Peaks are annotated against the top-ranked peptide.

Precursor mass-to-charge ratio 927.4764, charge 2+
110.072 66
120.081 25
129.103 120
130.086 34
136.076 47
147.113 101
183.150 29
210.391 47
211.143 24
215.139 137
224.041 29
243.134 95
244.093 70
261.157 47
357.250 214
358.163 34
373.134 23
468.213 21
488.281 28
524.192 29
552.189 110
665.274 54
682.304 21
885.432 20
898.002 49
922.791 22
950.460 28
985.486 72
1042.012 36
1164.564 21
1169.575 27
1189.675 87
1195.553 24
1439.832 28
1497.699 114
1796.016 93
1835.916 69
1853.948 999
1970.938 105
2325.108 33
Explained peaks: nothing assigned
Candidates: none found

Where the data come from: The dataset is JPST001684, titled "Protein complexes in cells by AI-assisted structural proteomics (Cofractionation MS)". The origin of the sample is Bacillus subtilis subsp. subtilis str. 168. Experimental condition: strain: 168. Cleavage enzyme: trypsin. What were the spectra measured on? Q Exactive.